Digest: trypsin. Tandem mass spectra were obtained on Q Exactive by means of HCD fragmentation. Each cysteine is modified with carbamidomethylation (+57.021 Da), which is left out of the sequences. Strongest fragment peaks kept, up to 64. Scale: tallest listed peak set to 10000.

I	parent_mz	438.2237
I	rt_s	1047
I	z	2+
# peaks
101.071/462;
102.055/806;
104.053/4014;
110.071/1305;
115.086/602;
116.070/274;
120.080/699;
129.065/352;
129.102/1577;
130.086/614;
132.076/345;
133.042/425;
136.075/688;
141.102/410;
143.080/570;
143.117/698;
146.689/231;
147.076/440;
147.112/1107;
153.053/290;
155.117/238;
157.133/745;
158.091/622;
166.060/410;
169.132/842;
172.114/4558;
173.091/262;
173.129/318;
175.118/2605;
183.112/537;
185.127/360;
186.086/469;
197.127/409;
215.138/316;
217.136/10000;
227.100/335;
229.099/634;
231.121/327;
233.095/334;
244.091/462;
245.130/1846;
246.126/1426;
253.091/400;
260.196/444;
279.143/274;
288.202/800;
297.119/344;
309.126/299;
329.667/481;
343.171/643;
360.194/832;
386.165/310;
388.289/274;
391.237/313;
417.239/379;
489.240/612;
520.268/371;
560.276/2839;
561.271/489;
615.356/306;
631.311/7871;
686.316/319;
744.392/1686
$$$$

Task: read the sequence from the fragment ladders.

Taking the precursor at m/z 438.2237 with its charge of 2+, we get a neutral mass of 874.433 Da.

In the y series, reading runs from the C-terminus and begins at water plus a proton (19.018):
y1 175.118: +156.100 = R
y3 360.194: +185.076 = a gap (could be A + N, or G + Q, in either order)
y4 489.240: +129.046 = E
y5 560.276: +71.036 = A
y6 631.311: +71.035 = A
y7 744.392: +113.081 = L/I
From the last y ion to the whole peptide (MH+): 131.05 = M

Partial sequence: MLAAE[185.076 Da]R. Mass does not tell L from I, so L stands for either.

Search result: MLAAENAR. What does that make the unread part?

The gap of 185.076 is NA, calculated 185.080.
The peptide's calculated mass is 874.433 Da.

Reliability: 0.99
Explained peaks: 102.06 immonium E, 104.05 immonium M, 115.09 AA-CO internal, 143.08 AA internal, 157.13 LA-CO internal, 158.09 y1-NH3, 175.12 y1, 185.13 LA internal, 186.09 NA internal, 217.14 a2, 244.09 EN internal, 245.13 b2, 343.17 y3-NH3, 360.19 y3, 386.17 AAEN internal, 489.24 y4, 560.28 y5, 631.31 y6, 744.39 y7